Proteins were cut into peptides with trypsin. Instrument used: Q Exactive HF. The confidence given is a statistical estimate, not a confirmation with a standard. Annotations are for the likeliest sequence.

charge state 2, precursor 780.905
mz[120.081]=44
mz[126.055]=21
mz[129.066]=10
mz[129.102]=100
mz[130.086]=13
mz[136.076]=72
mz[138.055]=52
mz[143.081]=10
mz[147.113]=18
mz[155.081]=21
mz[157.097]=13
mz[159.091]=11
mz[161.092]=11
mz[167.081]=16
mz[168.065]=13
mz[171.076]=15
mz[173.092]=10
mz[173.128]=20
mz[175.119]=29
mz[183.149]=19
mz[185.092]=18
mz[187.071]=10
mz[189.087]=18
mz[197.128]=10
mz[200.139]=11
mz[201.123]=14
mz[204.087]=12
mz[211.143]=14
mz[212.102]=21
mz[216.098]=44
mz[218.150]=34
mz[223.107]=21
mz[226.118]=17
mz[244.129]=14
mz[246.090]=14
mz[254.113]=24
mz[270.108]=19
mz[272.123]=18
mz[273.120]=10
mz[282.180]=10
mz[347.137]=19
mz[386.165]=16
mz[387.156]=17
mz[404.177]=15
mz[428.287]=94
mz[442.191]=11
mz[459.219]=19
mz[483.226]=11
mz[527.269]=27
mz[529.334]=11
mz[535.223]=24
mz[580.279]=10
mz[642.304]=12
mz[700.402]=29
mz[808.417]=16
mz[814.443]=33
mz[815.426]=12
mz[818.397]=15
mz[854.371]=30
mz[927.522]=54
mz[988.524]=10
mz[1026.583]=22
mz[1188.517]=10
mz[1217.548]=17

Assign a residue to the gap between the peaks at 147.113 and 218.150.
The gap amounts to 71.037; the matching residue is alanine (A) at residue mass 71.037.

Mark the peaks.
{"y1": 147.113, "y2": 218.150, "y4": 428.287, "y5": 529.334, "y7": 700.402, "y8": 814.443, "y9": 927.522, "b2": 189.087, "b4": 404.177, "b5": 535.223, "y1-H2O": 129.102, "y1-NH3": 130.086, "y2-H2O": 200.139, "y2-NH3": 201.123, "b2-H2O": 171.076, "b3-H2O": 272.123, "b4-H2O": 386.165, "a2": 161.092, "internal GNT": 273.120, "internal PIA": 282.180, "internal TNM": 347.137}

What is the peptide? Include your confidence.
STTNMVLNGNTPIAK (prob. 99%)

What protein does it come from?
Rhamnogalacturonase A/B/Epimerase-like pectate lyase domain-containing protein (Aud_003060, A0A8E0QPP0, Aspergillus udagawae), residues 775 to 789 (other genes whose proteins hold it: 6).

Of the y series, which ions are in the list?
y1, y2, y4, y5, y7, y8 and y9.